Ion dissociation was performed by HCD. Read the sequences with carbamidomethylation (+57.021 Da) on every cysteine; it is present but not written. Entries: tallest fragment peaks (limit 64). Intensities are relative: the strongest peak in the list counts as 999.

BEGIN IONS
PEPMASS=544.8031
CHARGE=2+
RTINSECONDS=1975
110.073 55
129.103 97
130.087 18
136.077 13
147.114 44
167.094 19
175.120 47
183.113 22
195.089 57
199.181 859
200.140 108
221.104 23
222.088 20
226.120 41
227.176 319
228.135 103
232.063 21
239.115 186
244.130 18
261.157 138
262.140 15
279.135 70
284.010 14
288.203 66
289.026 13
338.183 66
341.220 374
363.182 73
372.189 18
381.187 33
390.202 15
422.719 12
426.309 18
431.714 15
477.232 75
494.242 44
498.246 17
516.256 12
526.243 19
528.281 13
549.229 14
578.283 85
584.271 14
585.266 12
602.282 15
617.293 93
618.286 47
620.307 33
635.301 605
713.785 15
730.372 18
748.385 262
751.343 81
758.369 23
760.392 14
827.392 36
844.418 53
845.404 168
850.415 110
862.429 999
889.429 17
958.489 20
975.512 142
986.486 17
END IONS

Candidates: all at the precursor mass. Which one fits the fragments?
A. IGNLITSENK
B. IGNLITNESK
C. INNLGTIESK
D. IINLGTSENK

Chosen: D (IINLGTSENK). Matched b and y ions by option: 6 for A, 5 for B, 4 for C and 12 for D.

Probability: 0.99
Peak annotations: 862.43: y8, 199.18: a2, 635.30: y6, 341.22: b3, 227.18: b2, 748.39: y7, 845.40: y8-NH3, 975.51: y9, 261.16: y2, 200.14: IN-CO internal, 228.14: IN internal, 129.10: y1-H2O, 617.29: y6-H2O, 578.28: y5, 477.23: y4, 844.42: y8-H2O, 147.11: y1, 958.49: y9-NH3, 244.13: y2-NH3, 372.19: y3-H2O, 730.37: y7-H2O, 130.09: y1-NH3, 431.71: y8++, 390.20: y3